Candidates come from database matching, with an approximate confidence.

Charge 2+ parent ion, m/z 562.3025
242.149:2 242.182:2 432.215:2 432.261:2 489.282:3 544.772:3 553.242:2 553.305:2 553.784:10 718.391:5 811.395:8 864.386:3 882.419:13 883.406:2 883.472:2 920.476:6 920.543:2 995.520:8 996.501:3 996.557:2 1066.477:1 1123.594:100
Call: KIAEYLSDGK
Reliability: 90%
Not ruled out: none in contention
Modified residues: none
Calculated monoisotopic mass: 1122.5921 Da
Backbone bonds with an ion: 4 of 9
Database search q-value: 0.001
Fragment ions: b2 242.182, parent-H2O(2+) 553.305, parent-NH3(2+) 553.784, y7 811.395, y8 882.419, b8 920.476, y9 995.520

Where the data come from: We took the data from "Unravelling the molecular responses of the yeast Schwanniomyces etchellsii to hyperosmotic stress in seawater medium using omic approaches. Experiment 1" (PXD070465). The sample: organism: Schwanniomyces etchellsii; strain: CECT 11406; material: yeast cells. Peptides were produced with trypsin as the protease. These spectra were measured on TripleTOF 6600+.